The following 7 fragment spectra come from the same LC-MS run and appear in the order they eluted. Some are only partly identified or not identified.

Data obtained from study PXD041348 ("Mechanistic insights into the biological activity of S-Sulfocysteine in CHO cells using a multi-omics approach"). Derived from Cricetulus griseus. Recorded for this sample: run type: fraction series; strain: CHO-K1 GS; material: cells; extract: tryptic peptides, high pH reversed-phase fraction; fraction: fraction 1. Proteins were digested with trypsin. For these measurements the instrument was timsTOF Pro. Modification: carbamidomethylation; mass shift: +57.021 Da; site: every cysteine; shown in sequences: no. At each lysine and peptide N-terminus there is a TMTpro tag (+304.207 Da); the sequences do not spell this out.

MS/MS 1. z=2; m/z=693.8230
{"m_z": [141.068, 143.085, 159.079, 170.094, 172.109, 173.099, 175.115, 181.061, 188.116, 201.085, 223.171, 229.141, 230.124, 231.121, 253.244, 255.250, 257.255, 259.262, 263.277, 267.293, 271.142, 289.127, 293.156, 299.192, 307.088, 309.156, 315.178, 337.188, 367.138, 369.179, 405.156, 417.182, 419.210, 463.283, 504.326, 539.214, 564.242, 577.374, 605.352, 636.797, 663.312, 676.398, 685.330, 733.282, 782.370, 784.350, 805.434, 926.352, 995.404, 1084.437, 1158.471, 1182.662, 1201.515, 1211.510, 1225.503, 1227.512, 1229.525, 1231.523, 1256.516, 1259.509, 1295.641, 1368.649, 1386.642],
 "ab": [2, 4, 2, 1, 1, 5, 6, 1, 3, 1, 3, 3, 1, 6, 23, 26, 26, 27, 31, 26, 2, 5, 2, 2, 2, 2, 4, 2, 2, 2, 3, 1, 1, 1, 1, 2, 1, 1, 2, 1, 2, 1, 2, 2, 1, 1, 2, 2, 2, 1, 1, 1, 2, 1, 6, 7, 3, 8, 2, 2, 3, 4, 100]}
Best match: SAAAAECSCR, probability 80%
Measured neutral mass: 1385.631 Da
Fragment assignments: 405.156 [y3-NH3]; 463.283 [b2]; 605.352 [b4]; 676.398 [b5]; 805.434 [b6]; 995.404 [y9]; 1386.642 [precursor]

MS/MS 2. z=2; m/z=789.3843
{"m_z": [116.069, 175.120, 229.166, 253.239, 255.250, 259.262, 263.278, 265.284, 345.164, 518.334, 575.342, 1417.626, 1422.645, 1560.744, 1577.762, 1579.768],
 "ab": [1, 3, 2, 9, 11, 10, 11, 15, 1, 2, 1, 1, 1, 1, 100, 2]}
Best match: AAAGPQGQCEER, probability 80%
Measured neutral mass: 1576.754 Da
Fragment assignments: 175.120 [y1]; 518.334 [b3]; 575.342 [b4]; 1577.762 [precursor]

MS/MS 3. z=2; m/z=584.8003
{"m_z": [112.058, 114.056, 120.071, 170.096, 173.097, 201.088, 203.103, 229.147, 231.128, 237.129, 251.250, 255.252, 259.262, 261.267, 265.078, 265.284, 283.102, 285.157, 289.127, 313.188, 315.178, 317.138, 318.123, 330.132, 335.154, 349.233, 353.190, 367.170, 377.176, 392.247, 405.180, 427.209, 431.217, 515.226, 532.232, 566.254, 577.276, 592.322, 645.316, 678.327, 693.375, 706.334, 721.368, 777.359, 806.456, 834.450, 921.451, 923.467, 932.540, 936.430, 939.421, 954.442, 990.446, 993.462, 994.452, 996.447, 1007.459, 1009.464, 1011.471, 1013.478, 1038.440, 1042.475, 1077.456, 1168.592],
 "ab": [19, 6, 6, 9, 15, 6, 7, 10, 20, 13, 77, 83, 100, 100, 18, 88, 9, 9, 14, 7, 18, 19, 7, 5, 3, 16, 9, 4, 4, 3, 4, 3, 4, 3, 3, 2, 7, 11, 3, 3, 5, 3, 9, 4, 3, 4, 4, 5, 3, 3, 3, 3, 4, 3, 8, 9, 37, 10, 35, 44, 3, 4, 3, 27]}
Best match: no peptide assigned
Measured neutral mass: 1167.586 Da

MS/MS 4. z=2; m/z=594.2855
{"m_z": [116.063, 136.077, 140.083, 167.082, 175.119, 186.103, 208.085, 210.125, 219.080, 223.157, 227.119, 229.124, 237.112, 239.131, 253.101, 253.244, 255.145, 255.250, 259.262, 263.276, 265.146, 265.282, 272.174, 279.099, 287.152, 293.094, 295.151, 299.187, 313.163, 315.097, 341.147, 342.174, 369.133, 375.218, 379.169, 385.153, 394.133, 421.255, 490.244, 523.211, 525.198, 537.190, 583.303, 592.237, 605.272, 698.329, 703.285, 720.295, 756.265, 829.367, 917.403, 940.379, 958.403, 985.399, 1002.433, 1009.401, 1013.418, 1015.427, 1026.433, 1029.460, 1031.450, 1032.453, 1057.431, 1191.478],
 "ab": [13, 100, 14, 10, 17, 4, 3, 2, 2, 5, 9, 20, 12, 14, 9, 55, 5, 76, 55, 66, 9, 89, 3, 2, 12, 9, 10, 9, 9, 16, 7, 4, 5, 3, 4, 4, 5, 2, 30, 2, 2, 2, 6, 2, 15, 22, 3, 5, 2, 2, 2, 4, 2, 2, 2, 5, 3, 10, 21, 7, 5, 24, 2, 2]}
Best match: YDDMSPR, probability 99%
Elemental formula: C44[13C]7H79N11[15N]2O17S
Monoisotopic mass: 1186.5613 Da
Intensity explained: 25%
Measured neutral mass: 1186.556 Da
Fragment assignments: 136.077 [imm. Y]; 175.119 [y1]; 237.112 [y4-NH3++]; 255.145 [y2-NH3]; 272.174 [y2]; 342.174 [y3-NH3]; 490.244 [y4]; 583.303 [b2]; 605.272 [y5]; 698.329 [b3]; 720.295 [y6]; 829.367 [b4]

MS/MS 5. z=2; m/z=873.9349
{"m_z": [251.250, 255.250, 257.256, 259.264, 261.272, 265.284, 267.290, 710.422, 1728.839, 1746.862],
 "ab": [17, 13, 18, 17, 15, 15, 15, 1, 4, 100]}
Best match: DDVCQDCVK, probability 60%
Measured neutral mass: 1745.855 Da
Fragment assignments: 710.422 [y3]; 1746.862 [precursor]

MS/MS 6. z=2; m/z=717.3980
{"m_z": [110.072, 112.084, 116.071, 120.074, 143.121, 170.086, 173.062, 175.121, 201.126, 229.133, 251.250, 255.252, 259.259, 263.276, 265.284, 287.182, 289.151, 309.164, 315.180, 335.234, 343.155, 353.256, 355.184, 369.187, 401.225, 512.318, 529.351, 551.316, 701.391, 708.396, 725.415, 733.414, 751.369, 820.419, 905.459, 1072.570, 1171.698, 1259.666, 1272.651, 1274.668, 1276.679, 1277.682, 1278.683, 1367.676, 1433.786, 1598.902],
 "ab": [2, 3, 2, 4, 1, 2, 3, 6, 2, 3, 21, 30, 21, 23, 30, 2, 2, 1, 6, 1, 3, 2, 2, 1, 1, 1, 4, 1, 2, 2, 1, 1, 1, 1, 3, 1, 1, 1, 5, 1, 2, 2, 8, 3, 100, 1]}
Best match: GLEEGDQILR, probability 55%
Measured neutral mass: 1432.781 Da
Fragment assignments: 175.121 [y1]; 512.318 [y4-NH3]; 529.351 [y4]; 701.391 [y6]; 708.396 [precursor-H2O++]; 733.414 [b4]; 905.459 [b6]; 1072.570 [y9]; 1259.666 [b9]

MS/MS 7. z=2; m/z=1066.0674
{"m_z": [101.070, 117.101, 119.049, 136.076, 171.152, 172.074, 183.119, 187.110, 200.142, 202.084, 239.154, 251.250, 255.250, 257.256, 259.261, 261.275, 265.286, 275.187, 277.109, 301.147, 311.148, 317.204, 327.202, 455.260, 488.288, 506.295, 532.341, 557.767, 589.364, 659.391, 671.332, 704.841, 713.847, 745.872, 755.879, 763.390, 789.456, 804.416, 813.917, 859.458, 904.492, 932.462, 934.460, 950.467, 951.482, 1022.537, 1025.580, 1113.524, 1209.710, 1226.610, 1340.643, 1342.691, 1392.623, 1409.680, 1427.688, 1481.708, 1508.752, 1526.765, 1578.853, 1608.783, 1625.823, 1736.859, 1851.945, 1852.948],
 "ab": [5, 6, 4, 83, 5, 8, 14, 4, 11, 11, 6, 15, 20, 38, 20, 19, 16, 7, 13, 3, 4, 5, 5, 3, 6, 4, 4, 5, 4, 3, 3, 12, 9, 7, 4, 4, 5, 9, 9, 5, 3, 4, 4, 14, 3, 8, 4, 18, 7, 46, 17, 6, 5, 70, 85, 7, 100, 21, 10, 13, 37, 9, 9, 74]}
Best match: NLGNSCYLNSVVQVLF, probability 99%
Elemental formula: C89[13C]7H152N22[15N]2O28S
Monoisotopic mass: 2130.1104 Da
Intensity explained: 63%
Measured neutral mass: 2130.120 Da
Fragment assignments: 101.070 [imm. Q]; 136.076 [imm. Y]; 301.147 [int(NSV)]; 327.202 [int(VVQ)]; 488.288 [y4-H2O]; 506.295 [y4]; 532.341 [b2]; 589.364 [b3]; 932.462 [b6-H2O]; 950.467 [b6]; 1113.524 [b7]; 1226.610 [b8]; 1340.643 [b9]; 1409.680 [b10-H2O]; 1427.688 [b10]; 1508.752 [b11-H2O]; 1526.765 [b11]; 1608.783 [b12-NH3]; 1625.823 [b12]; 1736.859 [b13-NH3]; 1852.948 [b14]